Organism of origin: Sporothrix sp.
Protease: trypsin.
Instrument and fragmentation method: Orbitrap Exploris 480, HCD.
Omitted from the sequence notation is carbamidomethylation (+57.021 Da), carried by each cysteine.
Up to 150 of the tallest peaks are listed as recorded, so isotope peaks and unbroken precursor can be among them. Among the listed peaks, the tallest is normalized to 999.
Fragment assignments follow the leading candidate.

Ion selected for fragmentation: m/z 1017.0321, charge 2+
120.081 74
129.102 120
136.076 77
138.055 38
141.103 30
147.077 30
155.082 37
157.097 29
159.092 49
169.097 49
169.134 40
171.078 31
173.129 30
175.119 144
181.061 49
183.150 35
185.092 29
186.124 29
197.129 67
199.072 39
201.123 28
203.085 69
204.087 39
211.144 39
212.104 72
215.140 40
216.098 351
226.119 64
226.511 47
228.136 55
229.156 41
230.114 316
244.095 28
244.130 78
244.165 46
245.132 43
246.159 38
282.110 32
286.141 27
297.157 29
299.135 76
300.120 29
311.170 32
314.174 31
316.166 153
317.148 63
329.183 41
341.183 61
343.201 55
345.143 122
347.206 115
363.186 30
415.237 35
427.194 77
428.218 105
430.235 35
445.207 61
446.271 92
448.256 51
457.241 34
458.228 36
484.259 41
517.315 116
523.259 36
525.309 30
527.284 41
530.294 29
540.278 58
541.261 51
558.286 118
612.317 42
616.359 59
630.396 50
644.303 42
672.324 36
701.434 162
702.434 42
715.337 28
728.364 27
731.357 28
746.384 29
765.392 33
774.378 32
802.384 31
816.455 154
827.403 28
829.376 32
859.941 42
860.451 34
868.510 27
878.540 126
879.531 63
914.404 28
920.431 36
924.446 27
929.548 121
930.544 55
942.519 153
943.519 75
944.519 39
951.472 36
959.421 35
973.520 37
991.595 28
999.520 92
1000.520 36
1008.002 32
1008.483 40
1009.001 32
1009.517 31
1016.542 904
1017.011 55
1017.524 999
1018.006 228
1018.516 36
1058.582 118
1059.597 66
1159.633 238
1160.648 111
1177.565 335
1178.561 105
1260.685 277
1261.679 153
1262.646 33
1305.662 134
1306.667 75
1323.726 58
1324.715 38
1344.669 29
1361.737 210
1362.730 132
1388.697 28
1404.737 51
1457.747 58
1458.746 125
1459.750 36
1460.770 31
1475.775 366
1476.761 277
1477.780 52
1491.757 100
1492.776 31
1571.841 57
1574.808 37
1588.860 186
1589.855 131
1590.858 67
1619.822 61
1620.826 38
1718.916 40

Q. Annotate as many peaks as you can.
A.
- 173.129: internal VT-CO
- 175.119: y1
- 199.072: b2-NH3
- 201.123: internal VT
- 212.104: internal QT-H2O
- 216.098: b2
- 228.136: internal LN
- 230.114: internal QT
- 246.159: y2
- 299.135: b3-H2O
- 300.120: b3-NH3
- 311.170: internal LNT-H2O
- 317.148: b3
- 329.183: internal LNT
- 343.201: internal TQL
- 347.206: y3
- 427.194: b4-H2O
- 430.235: internal LNTT
- 445.207: b4
- 446.271: y4
- 457.241: internal TQLN
- 517.315: y5
- 530.294: a5
- 540.278: b5-H2O
- 541.261: b5-NH3
- 558.286: b5
- 630.396: y6
- 672.324: b6
- 701.434: y7
- 702.434: y7 13C
- 816.455: y8
- 929.548: y9
- 930.544: y9 13C
- 973.520: y18++
- 1058.582: y10
- 1159.633: y11
- 1260.685: y12
- 1261.679: y12 13C
- 1361.737: y13
- 1362.730: y13 13C
- 1457.747: y14-H2O
- 1458.746: y14-NH3
- 1459.750: y14-NH3 13C
- 1475.775: y14
- 1571.841: y15-NH3
- 1588.860: y15
- 1589.855: y15 13C
- 1590.858: y15 13C2

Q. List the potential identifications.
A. SQTQLNTTTELDALAVTAR [high, 99%]

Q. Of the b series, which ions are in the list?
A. b2, b3, b4, b5 and b6.

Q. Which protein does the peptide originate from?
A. Flavin carrier protein 3 (FLC3_1, A0ABP0ASJ0, Sporothrix eucalyptigena), residues 634 to 652 (not unique: other genes encoding it, 1).